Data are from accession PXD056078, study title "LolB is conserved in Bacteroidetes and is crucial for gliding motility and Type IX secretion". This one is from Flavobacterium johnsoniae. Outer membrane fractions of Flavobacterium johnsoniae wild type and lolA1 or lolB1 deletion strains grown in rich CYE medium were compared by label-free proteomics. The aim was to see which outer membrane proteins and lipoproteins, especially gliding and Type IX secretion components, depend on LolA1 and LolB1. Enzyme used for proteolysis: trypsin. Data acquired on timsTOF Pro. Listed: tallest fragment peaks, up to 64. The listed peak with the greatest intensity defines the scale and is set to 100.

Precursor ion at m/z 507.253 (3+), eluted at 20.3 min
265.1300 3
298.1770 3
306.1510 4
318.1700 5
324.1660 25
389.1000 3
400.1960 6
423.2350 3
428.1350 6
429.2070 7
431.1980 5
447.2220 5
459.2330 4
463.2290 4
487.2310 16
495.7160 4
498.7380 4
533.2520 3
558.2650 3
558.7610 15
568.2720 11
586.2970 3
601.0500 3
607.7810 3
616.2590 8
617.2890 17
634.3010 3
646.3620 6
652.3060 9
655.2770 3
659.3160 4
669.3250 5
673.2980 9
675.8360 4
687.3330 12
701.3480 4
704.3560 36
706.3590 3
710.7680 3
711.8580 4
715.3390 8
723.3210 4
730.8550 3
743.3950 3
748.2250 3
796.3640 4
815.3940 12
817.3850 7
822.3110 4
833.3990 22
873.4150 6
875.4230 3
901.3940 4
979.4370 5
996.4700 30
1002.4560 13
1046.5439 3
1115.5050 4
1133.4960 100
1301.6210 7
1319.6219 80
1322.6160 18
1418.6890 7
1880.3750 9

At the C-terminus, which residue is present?
K, that is, lysine.

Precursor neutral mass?
1518.737 Da [(m/z − 1.00728) × 3].

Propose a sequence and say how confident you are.
TVSVHYEGSLENGK 0.99

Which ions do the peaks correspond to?
324.1660  y6^2+
400.1960  VHY internal
423.2350  VSVH internal
429.2070  y4-18
447.2220  y4
487.2310  SVHY internal
498.7380  y9^2+
558.2650  y10-18^2+
558.7610  y10-17^2+
669.3250  b6-18
687.3330  b6
701.3480  y13-17^2+
704.3560  y7
815.3940  y8-18
833.3990  y8
873.4150  b8
979.4370  y9-17
996.4700  y9
1115.5050  y10-18
1301.6210  y12-18
1319.6219  y12
1418.6890  y13

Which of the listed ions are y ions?
y4, y6, y7, y8, y9, y12 and y13.

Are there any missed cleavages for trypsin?
There are none.

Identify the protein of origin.
Peptidyl-prolyl cis-trans isomerase (SAMN05444388_10670, A0A1M5PVV8), residues 224 to 237 (other genes whose proteins hold it: 1).

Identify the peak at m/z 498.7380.
mz=498.7380; ion=y9^2+; description=the last 9 residues (YEGSLENGK), charge 2+